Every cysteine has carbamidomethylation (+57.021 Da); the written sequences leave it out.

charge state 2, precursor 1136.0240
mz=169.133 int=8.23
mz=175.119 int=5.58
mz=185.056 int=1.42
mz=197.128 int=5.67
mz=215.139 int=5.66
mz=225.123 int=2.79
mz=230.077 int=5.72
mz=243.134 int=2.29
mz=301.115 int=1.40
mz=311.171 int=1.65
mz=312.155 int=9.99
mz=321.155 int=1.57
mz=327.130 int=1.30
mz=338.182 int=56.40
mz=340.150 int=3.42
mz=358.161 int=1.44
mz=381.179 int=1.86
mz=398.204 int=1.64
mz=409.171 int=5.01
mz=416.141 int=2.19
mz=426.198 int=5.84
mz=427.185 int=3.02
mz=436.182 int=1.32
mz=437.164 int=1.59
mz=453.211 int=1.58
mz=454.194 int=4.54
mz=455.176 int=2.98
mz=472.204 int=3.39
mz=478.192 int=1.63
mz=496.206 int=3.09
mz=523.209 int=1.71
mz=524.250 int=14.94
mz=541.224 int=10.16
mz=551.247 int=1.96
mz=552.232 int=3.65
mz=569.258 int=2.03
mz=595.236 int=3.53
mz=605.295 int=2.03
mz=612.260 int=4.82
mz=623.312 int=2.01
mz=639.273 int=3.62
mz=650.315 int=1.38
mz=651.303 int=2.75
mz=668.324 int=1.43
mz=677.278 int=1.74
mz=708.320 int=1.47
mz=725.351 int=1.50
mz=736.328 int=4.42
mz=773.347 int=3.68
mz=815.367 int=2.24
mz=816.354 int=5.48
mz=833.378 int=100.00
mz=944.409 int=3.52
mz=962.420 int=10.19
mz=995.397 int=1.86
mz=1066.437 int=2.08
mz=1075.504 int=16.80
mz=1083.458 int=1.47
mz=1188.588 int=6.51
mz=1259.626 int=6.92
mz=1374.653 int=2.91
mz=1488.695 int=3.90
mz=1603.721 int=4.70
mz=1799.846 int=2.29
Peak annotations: {"y1 +R": 175.119, "y2 +Y": 338.182, "y3 +D": 453.211, "y4 +A": 524.250, "y5 +D": 639.273, "y6 +P": 736.328, "y7 +P": 833.378, "y8 +E": 962.420, "y9 +L": 1075.504, "y10 +I": 1188.588, "y11 +A": 1259.626, "y12 +D": 1374.653, "y13 +N": 1488.695, "y14 +D": 1603.721, "y16 +PV": 1799.846, "b2 +EI": 243.134, "b3 +D": 358.161, "b4 +N": 472.204, "b5 +P": 569.258, "b6 +V": 668.324, "b10": 1083.458, "y2-NH3": 321.155, "y3-NH3": 436.182, "y7-H2O": 815.367, "y7-NH3": 816.354, "y8-H2O": 944.409, "b2-H2O": 225.123, "b3-H2O": 340.150, "b4-H2O": 454.194, "b4-NH3": 455.176, "b5-H2O": 551.247, "b5-NH3": 552.232, "b6-H2O": 650.315, "b6-NH3": 651.303, "b9-NH3": 995.397, "b10-NH3": 1066.437, "a2": 215.139, "internal PV-CO": 169.133, "internal PV": 197.128, "internal DN": 230.077, "internal NDA": 301.115, "internal NPV": 311.171, "internal PVD": 312.155, "internal DNP": 327.130, "internal PPDA": 381.179, "internal DNDA": 416.141, "internal DNPV": 426.198, "internal PPDAD": 496.206, "internal PVDND": 541.224, "internal PVDNDA": 612.260}
Likeliest peptide: EIDNPVDNDAILEPPDADYR (near certain, 99%)
Modifications: none
Molecular formula: C97H147N25O38
Calculated monoisotopic mass: 2270.0339 Da
Matched intensity: 92%
Backbone bonds with an ion: 18 of 19
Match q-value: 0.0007

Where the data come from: Species listed for the study: Spodoptera frugiperda and Trichoplusia ni. The peptides result from digestion with trypsin. Processing: isotope clusters collapsed and converted to charge 1; other peaks left as measured.